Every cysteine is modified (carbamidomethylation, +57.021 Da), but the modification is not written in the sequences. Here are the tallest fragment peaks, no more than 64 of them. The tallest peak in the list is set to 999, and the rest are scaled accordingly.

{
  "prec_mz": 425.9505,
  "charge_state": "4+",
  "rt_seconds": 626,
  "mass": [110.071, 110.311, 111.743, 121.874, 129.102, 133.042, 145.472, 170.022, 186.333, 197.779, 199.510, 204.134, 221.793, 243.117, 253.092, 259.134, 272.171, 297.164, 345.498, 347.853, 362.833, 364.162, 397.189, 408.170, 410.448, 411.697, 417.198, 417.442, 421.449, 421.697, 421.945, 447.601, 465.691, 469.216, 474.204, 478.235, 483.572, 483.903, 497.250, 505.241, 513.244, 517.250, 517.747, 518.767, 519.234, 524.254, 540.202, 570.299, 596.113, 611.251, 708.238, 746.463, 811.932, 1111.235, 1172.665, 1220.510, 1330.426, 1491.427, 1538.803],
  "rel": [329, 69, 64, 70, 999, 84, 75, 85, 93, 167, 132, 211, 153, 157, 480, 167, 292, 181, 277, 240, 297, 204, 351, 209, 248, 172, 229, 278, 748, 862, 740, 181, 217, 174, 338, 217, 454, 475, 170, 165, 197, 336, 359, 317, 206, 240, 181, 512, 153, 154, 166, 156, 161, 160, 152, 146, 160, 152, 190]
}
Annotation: y2 +GK at 204.134, y3 +C at 364.162, y5+++ +KV at 197.779, y7++ +AC at 411.697, y9++ +PN at 517.250, y13+++ at 483.572, b2 +DH at 253.092, b5 +TGE at 540.202, y1-H2O at 129.102, parent-H2O++++ at 421.449, parent-NH3++++ at 421.697, imm(H) at 110.071, imm(C(cam)) at 133.042, parent-NH3++++ M+1 at 421.945, y13+++ M+1 at 483.903, y9++ M+1 at 517.747
Putative peptide: DHTGEKPNACKVCGK, firm
Calculated mass: 1699.7770 Da
Mass error: -2.4 ppm
Share of listed intensity explained: 45%
Observed mass: 1699.773 Da

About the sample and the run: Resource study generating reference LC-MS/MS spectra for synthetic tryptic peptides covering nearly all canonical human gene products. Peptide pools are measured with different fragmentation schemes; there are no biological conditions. The sample: run type: standard. Fragment ions were generated by HCD. The sample consists of synthetic peptides.